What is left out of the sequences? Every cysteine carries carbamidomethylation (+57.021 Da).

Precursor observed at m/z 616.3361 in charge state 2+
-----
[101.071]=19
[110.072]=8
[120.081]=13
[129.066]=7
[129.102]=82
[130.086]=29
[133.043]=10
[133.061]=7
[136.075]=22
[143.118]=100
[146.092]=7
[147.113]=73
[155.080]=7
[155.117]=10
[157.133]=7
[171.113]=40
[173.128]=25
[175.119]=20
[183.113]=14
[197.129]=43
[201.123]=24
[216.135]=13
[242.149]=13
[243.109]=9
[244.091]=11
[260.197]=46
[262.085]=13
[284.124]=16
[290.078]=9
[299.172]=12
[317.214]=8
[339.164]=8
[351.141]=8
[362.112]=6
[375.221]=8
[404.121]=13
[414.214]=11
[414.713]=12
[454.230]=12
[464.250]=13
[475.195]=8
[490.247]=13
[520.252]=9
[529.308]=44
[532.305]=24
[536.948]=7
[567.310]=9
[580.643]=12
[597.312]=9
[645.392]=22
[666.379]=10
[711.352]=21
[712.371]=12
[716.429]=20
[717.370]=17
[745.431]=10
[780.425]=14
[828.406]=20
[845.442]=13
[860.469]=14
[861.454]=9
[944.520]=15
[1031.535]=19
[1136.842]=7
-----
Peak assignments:
147.113  y1 +K
260.197  y2 +I
317.214  y3 +G
532.305  y5 +SQ
645.392  y6 +L
716.429  y7 +A
944.520  y10 +GGN
1031.535  y11 +S
201.123  b2 +LS
129.102  y1-18
130.086  y1-17
464.250  y10-17^2
183.113  b2-18
173.128  a2
243.109  internal-GNA
299.172  internal-NAL
101.071  Q immonium
Putative peptide: LSSGGNALSQGIK [high]
PTMs: none
Intensity explained: 39%
Protein's organism: Salmo salar
Observed mass: 1230.658 Da
Order not shown by the fragments: L1-S2, G4-N6, S9-Q10

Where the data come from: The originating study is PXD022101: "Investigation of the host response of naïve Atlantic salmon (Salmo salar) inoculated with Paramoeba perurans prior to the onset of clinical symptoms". Material from Salmo salar was analysed. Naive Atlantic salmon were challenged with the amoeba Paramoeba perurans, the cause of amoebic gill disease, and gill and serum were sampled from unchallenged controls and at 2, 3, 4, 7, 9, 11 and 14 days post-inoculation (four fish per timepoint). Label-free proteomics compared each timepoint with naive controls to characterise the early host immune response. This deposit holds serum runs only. Recorded for this sample: material: blood serum. Proteins were subjected to digestion with trypsin. Fragmentation: HCD; instrument: Q Exactive.